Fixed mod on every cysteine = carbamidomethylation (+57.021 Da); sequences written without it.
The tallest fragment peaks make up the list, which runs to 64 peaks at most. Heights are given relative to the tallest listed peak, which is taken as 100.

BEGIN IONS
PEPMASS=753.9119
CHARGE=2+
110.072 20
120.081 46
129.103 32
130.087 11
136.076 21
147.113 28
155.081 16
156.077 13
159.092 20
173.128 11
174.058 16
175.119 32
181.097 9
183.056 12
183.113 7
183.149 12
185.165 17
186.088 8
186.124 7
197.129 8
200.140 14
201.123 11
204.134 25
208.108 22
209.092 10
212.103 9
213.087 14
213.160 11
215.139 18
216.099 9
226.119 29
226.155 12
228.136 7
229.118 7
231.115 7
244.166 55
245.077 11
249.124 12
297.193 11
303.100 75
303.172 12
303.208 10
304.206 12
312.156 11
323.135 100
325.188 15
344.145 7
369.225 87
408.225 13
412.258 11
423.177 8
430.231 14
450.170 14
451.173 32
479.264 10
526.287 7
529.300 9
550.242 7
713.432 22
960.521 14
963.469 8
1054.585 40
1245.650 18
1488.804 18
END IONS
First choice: QPNLPDVTLVGEPK (confidence 99%)
Chemical formula: C67H111N17O22 | Monoisotopic mass: 1505.8090 Da | Precursor error: +0.2 ppm | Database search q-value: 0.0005 | Measured neutral mass: 1505.809 Da
Fragment ions:
* 147.11 = y1 +K
* 244.17 = y2 +P
* 430.23 = y4 +GE
* 529.30 = y5 +V
* 479.26 = y9++
* 1054.59 = y10 +P
* 226.12 = b2 +QP
* 129.10 = y1-H2O
* 130.09 = y1-NH3
* 226.16 = y2-H2O
* 208.11 = b2-H2O
* 209.09 = b2-NH3
* 323.14 = b3-NH3
* 960.52 = b9-H2O
* 1245.65 = b12-H2O
* 312.16 = int. PDV
* 325.19 = int. PNL
* 526.29 = int. PDVTL

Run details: Species in the dataset: Spodoptera frugiperda and Trichoplusia ni. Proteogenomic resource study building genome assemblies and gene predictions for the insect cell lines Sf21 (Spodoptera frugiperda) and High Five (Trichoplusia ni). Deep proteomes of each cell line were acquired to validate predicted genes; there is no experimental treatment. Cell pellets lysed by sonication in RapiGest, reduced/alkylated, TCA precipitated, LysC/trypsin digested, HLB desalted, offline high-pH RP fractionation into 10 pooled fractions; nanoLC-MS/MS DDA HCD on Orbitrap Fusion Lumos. Recorded for this sample: strain: Sf21; material: cells; extract: tryptic peptides, high pH reversed-phase prefractionated; method: MaxQuant Andromeda peak list, HCD FTMS. The proteins had been digested by trypsin. These are deconvoluted peaks, so an ion of higher charge, the precursor included, can appear at its 1+ m/z.